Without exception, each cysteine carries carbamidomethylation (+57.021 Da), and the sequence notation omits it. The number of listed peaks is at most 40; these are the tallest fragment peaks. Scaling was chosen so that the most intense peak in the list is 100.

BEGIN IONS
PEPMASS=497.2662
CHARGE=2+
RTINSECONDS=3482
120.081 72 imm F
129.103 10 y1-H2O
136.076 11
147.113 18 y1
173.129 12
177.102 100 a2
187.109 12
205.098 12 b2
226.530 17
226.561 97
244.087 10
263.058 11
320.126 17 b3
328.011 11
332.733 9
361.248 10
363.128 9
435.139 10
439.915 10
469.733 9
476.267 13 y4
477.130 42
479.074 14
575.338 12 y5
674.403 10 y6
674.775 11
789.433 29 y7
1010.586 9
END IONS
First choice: GFDVVTVEK, 99%
Molecular formula: C45H72N10O15
Mass error: -0.0 ppm
Matched intensity: 48%
Bond coverage: 5 of 8
Specificity: one end was not made by the enzyme

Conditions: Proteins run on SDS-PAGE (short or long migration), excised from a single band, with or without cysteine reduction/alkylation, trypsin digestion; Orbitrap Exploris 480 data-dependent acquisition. Sample details: material: tomb wall material. Proteins were cut into peptides with trypsin. Run on Orbitrap Exploris 480, fragmented with HCD.